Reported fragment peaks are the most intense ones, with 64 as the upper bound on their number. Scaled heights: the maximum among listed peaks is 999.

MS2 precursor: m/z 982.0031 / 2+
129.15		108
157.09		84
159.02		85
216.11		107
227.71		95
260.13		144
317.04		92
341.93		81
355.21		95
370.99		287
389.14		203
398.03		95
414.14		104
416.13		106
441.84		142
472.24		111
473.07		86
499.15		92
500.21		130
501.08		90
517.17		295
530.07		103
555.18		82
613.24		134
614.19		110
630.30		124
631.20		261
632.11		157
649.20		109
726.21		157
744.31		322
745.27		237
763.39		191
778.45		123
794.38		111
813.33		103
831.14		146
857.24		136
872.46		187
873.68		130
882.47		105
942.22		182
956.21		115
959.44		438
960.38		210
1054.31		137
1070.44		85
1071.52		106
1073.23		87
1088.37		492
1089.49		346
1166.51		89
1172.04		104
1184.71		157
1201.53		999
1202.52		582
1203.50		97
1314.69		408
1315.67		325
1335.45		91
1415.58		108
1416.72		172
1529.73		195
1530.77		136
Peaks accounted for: 159.02 (b2), 260.13 (y2), 389.14 (y3), 416.13 (b5-H2O), 500.21 (y4-NH3), 517.17 (y4), 530.07 (b6-H2O), 613.24 (y5-NH3), 630.30 (y5), 631.20 (b7-H2O), 649.20 (b7), 744.31 (y6), 872.46 (y7), 959.44 (y8), 960.38 (y8 M+1), 1070.44 (y9-H2O), 1088.37 (y9), 1089.49 (y9 M+1), 1201.53 (y10), 1202.52 (y10 M+1), 1314.69 (y11), 1315.67 (y11 M+1), 1415.58 (y12), 1529.73 (y13), 1530.77 (y13 M+1)
Call: ASSSTNTILESQNIQELK
Conf.: almost certain
Modified residues: none; Error: +0.6 ppm; Observed mass: 1961.992 Da

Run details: Species sampled: Xenopus laevis. Conditions of this sample: material: egg extract; extract: biotinylated H3.3 N-terminal tail peptide pull-down, streptavidin beads. The protein sample was treated with trypsin for digestion. Mass spectrometer: Orbitrap Fusion. Fragmentation method: HCD. Low-resolution MS/MS; allow 0.5 m/z on fragment masses.